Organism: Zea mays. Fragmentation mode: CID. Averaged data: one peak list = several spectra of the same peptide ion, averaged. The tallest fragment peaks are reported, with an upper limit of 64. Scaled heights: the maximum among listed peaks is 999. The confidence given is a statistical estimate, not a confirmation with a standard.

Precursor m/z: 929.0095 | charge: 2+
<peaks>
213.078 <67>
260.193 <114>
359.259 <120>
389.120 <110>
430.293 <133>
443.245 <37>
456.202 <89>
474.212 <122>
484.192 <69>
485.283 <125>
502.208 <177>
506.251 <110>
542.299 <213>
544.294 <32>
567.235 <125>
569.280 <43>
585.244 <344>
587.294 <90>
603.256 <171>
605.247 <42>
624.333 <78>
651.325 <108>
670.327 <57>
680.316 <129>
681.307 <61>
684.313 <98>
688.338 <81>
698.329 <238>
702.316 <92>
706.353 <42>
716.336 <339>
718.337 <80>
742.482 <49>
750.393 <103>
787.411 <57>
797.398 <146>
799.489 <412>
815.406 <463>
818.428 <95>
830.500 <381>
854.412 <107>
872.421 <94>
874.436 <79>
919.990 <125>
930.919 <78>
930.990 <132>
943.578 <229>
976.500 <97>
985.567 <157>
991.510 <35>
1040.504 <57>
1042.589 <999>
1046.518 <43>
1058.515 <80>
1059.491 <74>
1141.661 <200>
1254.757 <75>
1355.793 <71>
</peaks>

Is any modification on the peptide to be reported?
No modifications to list.

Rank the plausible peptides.
EGSDITLVGWGAQLAVLK [secure]

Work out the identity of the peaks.
  260.19 y2
  359.26 y3
  430.29 y4
  742.48 y7
  799.49 y8
  985.57 y9
  1042.59 y10
  1141.66 y11
  1254.76 y12
  1355.79 y13
  389.12 b4
  502.21 b5
  603.26 b6
  716.34 b7
  815.41 b8
  872.42 b9
  1058.52 b10
  484.19 b5-H2O
  585.24 b6-H2O
  698.33 b7-H2O
  797.40 b8-H2O
  854.41 b9-H2O
  1040.50 b10-H2O
  474.21 a5
  688.34 a7
  787.41 a8
  919.99 prec-H2O++
  443.25 DITL internal

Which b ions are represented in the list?
b4, b5, b6, b7, b8, b9 and b10.

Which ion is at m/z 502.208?
The identity of the m/z 502.208 peak is b5: the first 5 residues (EGSDI), charge 1+.

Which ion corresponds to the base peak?
The peak at m/z 1042.589 is the ion y10, which here means the last 10 residues (GWGAQLAVLK), charge 1+.

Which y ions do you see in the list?
y2, y3, y4, y7, y8, y9, y10, y11, y12 and y13.